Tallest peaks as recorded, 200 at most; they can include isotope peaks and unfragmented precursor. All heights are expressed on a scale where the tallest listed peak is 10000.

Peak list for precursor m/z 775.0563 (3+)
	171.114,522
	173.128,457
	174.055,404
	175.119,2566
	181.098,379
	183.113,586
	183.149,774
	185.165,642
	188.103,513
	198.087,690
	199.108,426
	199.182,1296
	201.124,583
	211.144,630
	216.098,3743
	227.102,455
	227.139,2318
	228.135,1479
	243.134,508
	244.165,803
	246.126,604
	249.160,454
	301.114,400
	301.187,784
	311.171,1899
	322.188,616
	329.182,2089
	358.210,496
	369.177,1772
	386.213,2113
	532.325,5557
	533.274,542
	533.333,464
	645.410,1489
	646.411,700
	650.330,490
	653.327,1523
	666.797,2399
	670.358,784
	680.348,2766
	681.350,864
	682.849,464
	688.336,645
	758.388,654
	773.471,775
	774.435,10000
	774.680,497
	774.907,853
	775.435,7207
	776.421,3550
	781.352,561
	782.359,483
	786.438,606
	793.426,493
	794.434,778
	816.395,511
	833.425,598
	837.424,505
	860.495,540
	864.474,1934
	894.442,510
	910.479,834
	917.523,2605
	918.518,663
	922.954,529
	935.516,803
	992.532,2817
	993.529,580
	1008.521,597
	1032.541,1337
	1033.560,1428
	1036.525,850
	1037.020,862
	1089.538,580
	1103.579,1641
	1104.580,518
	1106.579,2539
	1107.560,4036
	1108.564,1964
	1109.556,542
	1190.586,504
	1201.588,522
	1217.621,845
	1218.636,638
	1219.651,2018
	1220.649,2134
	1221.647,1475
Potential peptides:
* LNSQNLYC(+57.02)INADGSQLPLFR (near certain, 99%)
PTMs: carbamidomethylation on C8
Chemical formula: C101H159N29O32S
Monoisotopic mass: 2322.1427 Da
Matched intensity: 21%
Backbone bonds with an ion: 12 of 19
Protein's organism: Homo sapiens
Identified fragments:
- y1, 175.119
- y2, 322.188
- y4, 532.325
- y5, 645.410
- y7, 860.495
- y8, 917.523
- y9, 1032.541
- y10, 1103.579
- y11, 1217.621
- b2, 228.135
- b6, 670.358
- b7, 833.425
- b6-NH3, 653.327
- b7-NH3, 816.395
- int NAD, 301.114
- y4 13C, 533.333
- y5 13C, 646.411
- y10 13C, 1104.580
Probable co-eluting peptide: NTLLNGAAIFFPNR, charge 2, m/z 774.42; its peaks: b2 216.098, b3 329.182, y3 386.213, y5 680.348, y7 864.474, y8 935.516, y9 992.532, y10 1106.579

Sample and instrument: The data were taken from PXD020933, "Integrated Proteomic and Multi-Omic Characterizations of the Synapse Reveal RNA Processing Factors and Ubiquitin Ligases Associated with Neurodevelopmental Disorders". The study's record names Homo sapiens and Mus musculus. Recorded for this sample: strain: hiPSC-derived induced neurons; material: induced neurons; time: 3 weeks; extract: postsynaptic density fraction. Proteins were proteolysed with trypsin. Recorded with HCD fragmentation (instrument: Q Exactive).